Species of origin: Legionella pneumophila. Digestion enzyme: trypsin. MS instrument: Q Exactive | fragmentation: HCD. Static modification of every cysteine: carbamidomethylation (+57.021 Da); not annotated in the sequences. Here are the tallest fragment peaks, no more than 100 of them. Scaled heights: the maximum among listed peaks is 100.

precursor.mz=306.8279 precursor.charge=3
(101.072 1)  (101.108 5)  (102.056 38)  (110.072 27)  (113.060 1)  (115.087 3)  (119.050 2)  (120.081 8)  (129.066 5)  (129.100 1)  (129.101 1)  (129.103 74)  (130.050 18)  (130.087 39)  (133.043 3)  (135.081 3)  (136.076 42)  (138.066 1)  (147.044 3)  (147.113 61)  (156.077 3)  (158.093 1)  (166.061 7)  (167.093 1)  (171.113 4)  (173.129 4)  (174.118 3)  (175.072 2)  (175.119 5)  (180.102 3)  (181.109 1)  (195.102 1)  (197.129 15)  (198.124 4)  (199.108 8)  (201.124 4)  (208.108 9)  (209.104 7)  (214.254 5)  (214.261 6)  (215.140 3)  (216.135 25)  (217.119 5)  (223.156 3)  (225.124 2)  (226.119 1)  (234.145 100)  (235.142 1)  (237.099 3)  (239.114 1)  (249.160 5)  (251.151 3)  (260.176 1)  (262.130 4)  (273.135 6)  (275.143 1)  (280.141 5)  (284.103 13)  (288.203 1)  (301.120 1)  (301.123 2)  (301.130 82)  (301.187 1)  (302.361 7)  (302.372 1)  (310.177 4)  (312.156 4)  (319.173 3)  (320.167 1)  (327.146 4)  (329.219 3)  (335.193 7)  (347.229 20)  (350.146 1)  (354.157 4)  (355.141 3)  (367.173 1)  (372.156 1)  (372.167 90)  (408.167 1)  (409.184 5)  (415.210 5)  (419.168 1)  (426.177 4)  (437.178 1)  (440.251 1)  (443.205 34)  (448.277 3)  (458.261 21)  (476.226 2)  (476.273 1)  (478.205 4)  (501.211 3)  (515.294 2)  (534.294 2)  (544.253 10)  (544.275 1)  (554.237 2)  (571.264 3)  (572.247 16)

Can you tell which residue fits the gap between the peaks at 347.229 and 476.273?
With a residue mass of 129.043, glutamate (E) matches the gap of 129.044.

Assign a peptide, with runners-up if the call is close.
YHAAEISK (0.99)

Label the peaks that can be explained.
147.113 -> y1, 234.145 -> y2, 347.229 -> y3, 174.118 -> y3 2+, 476.273 -> y4, 301.130 -> b2, 372.167 -> b3, 443.205 -> b4, 572.247 -> b5, 129.103 -> y1-H2O, 130.087 -> y1-NH3, 216.135 -> y2-H2O, 217.119 -> y2-NH3, 329.219 -> y3-H2O, 458.261 -> y4-H2O, 354.157 -> b3-H2O, 554.237 -> b5-H2O, 273.135 -> a2, 415.210 -> a4, 544.253 -> a5, 173.129 -> int IS-CO, 181.109 -> int HA-CO, 201.124 -> int IS, 209.104 -> int HA, 280.141 -> int HAA, 409.184 -> int HAAE, 101.108 -> immonium K, 102.056 -> immonium E, 110.072 -> immonium H, 136.076 -> immonium Y

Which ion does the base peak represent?
It is y2 at m/z 234.145: the last 2 residues (SK), charge 1+.